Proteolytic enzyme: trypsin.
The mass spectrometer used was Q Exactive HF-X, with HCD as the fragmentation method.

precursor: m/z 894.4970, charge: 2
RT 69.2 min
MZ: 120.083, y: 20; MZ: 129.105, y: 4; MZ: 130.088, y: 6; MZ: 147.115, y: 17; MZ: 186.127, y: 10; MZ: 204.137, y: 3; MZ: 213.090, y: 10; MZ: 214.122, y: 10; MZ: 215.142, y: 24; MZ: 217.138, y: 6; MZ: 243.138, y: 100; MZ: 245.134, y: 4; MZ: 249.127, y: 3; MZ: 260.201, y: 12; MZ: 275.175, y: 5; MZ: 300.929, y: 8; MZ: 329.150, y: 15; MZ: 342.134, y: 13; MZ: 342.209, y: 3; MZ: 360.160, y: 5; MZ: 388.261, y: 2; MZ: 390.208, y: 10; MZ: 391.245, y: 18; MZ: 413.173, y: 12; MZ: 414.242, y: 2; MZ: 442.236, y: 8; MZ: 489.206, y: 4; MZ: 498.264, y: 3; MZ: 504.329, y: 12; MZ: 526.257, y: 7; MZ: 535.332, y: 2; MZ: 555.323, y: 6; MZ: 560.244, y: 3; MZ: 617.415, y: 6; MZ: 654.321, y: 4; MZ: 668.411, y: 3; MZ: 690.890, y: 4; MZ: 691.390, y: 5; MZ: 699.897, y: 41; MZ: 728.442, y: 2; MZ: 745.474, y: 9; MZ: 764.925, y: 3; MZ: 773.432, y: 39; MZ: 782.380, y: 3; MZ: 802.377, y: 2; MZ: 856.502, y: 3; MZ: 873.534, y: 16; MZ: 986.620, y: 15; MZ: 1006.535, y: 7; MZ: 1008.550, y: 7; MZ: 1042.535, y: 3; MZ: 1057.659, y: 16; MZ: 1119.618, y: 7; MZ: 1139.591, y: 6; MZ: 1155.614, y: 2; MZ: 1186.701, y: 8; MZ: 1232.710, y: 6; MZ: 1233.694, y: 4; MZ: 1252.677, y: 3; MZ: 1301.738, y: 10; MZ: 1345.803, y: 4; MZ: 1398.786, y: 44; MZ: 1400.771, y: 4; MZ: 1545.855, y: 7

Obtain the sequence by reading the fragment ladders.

Precursor neutral mass is 1786.979 Da (m/z 894.4970, charge state 2+).

y series, read from the C-terminus, starting from water plus a proton (19.018):
y1 147.115: +128.097 = K
y2 260.201: +113.086 = L/I
y3 391.245: +131.044 = M
y4 504.329: +113.084 = L/I
y5 617.415: +113.086 = L/I
y6 745.474: +128.059 = Q
y7 873.534: +128.060 = Q
y8 986.620: +113.086 = L/I
y9 1057.659: +71.039 = A
y10 1186.701: +129.042 = E
y11 1301.738: +115.037 = D
y12 1398.786: +97.048 = P
y13 1545.855: +147.069 = F
MH+ minus the last y ion: 242.13 = a gap (could be E + L/I, or K + N, in either order)

Take a proton (1.007) as the start and read the b series from the N-terminus:
b2 243.138: +242.131 = a gap (could be E + L/I, or K + N, in either order)
b3 390.208: +147.070 = F
b ion 802.377: +412.169 = a stretch of undetermined residues

So far the sequence reads <gap 242.131>FPDEALQQLLMLK, with masses in place of the unread parts. Any L could be I.

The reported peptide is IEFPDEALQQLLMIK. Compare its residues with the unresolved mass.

IE weighs 242.127, for the gap of 242.131.
Total: 1786.954 Da calculated, 1786.979 Da from the precursor.

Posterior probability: 99%
Fragment assignments:
- 147.12: y1
- 260.20: y2
- 391.25: y3
- 504.33: y4
- 617.42: y5
- 745.47: y6
- 873.53: y7
- 986.62: y8
- 1057.66: y9
- 1186.70: y10
- 1301.74: y11
- 1398.79: y12
- 699.90: y12²⁺
- 1545.86: y13
- 773.43: y13²⁺
- 243.14: b2
- 390.21: b3
- 802.38: b7
- 129.11: y1-H2O
- 130.09: y1-NH3
- 728.44: y6-NH3
- 856.50: y7-NH3
- 690.89: y12-H2O²⁺
- 691.39: y12-NH3²⁺
- 764.93: y13-NH3²⁺
- 215.14: a2
- 213.09: internal PD
- 217.14: internal FP-CO
- 245.13: internal FP
- 342.13: internal PDE
- 360.16: internal FPD
- 413.17: internal PDEA
- 442.24: internal EALQ
- 489.21: internal EFPD
- 526.26: internal PDEAL
- 654.32: internal PDEALQ
- 120.08: Imm-F